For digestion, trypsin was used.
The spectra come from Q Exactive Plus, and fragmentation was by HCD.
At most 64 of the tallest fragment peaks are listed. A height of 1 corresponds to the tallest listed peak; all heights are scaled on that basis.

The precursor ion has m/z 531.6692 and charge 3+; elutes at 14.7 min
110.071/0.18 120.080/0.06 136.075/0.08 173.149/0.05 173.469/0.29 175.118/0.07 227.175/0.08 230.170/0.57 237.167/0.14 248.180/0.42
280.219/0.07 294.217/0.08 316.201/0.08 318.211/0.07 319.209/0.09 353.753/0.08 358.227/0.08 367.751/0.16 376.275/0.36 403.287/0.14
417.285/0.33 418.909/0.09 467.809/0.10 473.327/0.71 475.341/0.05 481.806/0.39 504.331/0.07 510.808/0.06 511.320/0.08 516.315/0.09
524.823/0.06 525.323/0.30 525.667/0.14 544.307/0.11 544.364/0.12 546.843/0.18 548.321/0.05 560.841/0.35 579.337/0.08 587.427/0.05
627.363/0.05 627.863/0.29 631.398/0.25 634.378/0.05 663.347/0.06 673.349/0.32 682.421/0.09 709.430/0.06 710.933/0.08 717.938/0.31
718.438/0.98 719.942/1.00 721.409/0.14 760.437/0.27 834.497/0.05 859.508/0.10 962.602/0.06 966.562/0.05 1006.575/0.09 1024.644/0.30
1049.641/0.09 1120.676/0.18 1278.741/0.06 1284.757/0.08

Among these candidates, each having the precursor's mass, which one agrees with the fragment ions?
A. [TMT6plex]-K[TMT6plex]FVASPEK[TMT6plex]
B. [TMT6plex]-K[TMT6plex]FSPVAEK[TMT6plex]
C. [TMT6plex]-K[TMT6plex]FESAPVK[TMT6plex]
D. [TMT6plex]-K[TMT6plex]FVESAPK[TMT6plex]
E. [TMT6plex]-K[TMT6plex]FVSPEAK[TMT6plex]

[TMT6plex]-K[TMT6plex]FVESAPK[TMT6plex], choice D. Matched ions (b and y): 8 for A, 6 for B, 7 for C, 19 for D and 8 for E.

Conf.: very strong, 99%
Ion assignments:
120.080  F immonium
230.170  intact tag
237.167  y2^2+
294.217  b1^2+
316.201  y4^2+
367.751  b2^2+
376.275  y1
417.285  b3^2+
473.327  y2
481.806  b4^2+
516.315  b5-H2O^2+
525.323  b5^2+
525.667  precursor-H2O^3+
544.364  y3
560.841  b6^2+
587.427  b1
631.398  y4
760.437  y5
859.508  y6
962.602  b4
1006.575  y7
1049.641  b5
1120.676  b6